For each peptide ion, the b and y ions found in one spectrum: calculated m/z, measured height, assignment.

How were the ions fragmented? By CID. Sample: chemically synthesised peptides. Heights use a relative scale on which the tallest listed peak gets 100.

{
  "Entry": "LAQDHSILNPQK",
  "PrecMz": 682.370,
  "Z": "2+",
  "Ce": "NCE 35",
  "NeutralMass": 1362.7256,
  "moz": [275.171, 313.187, 372.224, 428.214, 439.740, 468.767, 486.267, 496.762, 526.280, 545.288, 565.273, 590.309, 599.351, 609.317, 625.828, 652.305, 712.435, 765.389, 799.467, 878.473, 936.526, 992.516, 1051.553, 1089.569, 1179.612, 1217.627],
  "intensity": [2, 3, 51, 9, 1, 14, 24, 3, 3, 5, 23, 22, 25, 6, 25, 15, 15, 22, 37, 42, 32, 100, 20, 3, 3, 16],
  "ann": ["y2", "b3", "y3", "b4", "b8++", "y8++", "y4", "b9++", "y9++", "b10++", "b5", "y10++", "y5", "b11++", "y11++", "b6", "y6", "b7", "y7", "b8", "y8", "b9", "y9", "b10", "y10", "b11"]
}

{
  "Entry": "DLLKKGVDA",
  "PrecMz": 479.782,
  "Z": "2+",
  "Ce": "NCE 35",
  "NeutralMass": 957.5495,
  "moz": [205.082, 229.118, 342.202, 365.727, 377.745, 422.269, 435.258, 470.297, 489.267, 617.362, 730.446, 754.482, 869.509],
  "intensity": [3, 9, 2, 14, 3, 22, 100, 34, 4, 13, 12, 4, 2],
  "ann": ["y2", "b2", "b3", "y7++", "b7++", "y8++", "b8++", "b4", "y5", "y6", "y7", "b7", "b8"]
}

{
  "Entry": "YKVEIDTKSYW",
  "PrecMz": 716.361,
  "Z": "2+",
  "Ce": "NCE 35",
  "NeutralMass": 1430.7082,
  "moz": [205.097, 292.166, 368.160, 391.234, 400.185, 425.221, 455.193, 456.727, 520.277, 521.248, 532.785, 583.287, 614.316, 633.361, 634.830, 684.335, 748.388, 799.362, 849.435, 912.446, 977.530, 1041.489, 1064.562, 1140.557, 1227.626],
  "intensity": [4, 41, 12, 25, 4, 2, 5, 4, 14, 2, 5, 16, 93, 30, 34, 54, 30, 55, 14, 32, 30, 54, 14, 100, 23],
  "ann": ["y1", "b2", "y2", "b3", "y6++", "b7++", "y3", "y7++", "b4", "y8++", "b9++", "y4", "b10++", "b5", "y10++", "y5", "b6", "y6", "b7", "y7", "b8", "y8", "b9", "y9", "b10"]
}

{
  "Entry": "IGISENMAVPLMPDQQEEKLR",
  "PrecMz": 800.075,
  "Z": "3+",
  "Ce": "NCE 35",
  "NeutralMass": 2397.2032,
  "moz": [371.229, 416.298, 465.754, 500.271, 545.341, 571.794, 614.314, 637.314, 674.383, 693.856, 742.382, 745.355, 791.917, 816.392, 827.435, 892.955, 915.460, 930.500, 949.977, 1012.513, 1014.498, 1045.527, 1058.014, 1112.553, 1114.556, 1125.597, 1142.580, 1256.638, 1483.757],
  "intensity": [2, 3, 2, 3, 2, 18, 5, 5, 2, 3, 100, 4, 28, 2, 56, 24, 12, 4, 33, 1, 20, 2, 58, 1, 6, 3, 14, 4, 5],
  "ann": ["b4", "y3", "y7++", "b5", "y4", "y9++", "b6", "y10++", "y5", "y11++", "y12++", "b7", "y13++", "b8", "y14++", "y15++", "b9", "y7", "y16++", "b10", "y17++", "y8", "y18++", "b20++", "y19++", "b11", "y9", "b12", "y12"]
}

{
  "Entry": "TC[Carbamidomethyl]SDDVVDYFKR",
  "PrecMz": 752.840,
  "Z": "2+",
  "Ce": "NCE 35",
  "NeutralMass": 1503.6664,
  "moz": [262.086, 303.214, 349.118, 414.224, 450.282, 464.145, 521.272, 579.172, 613.346, 622.301, 678.240, 702.317, 728.373, 777.308, 827.441, 892.335, 926.509, 1041.536, 1055.399, 1156.563, 1202.467, 1243.595, 1330.562],
  "intensity": [18, 7, 4, 2, 21, 14, 5, 33, 100, 38, 20, 32, 71, 10, 88, 26, 51, 40, 5, 20, 3, 72, 2],
  "ann": ["b2", "y2", "b3", "y6++", "y3", "b4", "y8++", "b5", "y4", "y10++", "b6", "y11++", "y5", "b7", "y6", "b8", "y7", "y8", "b9", "y9", "b10", "y10", "b11"]
}

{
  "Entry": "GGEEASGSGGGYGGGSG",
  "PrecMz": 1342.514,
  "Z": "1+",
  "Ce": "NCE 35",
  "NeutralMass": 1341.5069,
  "moz": [444.173, 497.199, 554.221, 611.242, 668.263, 675.258, 732.279, 755.295, 789.301, 812.317, 846.322, 899.349, 970.386, 1009.386, 1066.407, 1099.429, 1123.429, 1180.450, 1228.471, 1267.482, 1285.493],
  "intensity": [3, 9, 7, 14, 40, 4, 3, 35, 7, 82, 10, 100, 72, 77, 32, 13, 28, 45, 17, 66, 8],
  "ann": ["b5", "y6", "y7", "y8", "y9", "b8", "b9", "y10", "b10", "y11", "b11", "y12", "y13", "b12", "b13", "y14", "b14", "b15", "y15", "b16", "y16"]
}

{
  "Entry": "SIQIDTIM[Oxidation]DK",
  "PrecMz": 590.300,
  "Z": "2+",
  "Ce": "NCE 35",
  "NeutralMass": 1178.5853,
  "moz": [201.123, 262.140, 329.182, 369.671, 409.175, 442.266, 490.242, 522.259, 546.784, 557.293, 623.307, 658.341, 738.334, 771.425, 851.418, 918.460, 979.477, 1033.487],
  "intensity": [8, 4, 25, 2, 12, 14, 100, 8, 3, 5, 11, 4, 46, 3, 49, 4, 36, 2],
  "ann": ["b2", "y2", "b3", "y6++", "y3", "b4", "y8++", "y4", "y9++", "b5", "y5", "b6", "y6", "b7", "y7", "b8", "y8", "b9"]
}

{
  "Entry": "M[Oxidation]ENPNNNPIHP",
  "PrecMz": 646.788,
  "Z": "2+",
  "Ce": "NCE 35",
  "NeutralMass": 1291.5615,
  "moz": [277.085, 488.181, 508.749, 573.270, 577.309, 589.256, 602.224, 691.352, 716.267, 805.395, 927.362, 1016.491],
  "intensity": [12, 2, 100, 1, 51, 2, 6, 10, 21, 6, 3, 63],
  "ann": ["b2", "b4", "y9++", "y10++", "y5", "b10++", "b5", "y6", "b6", "y7", "b8", "y9"]
}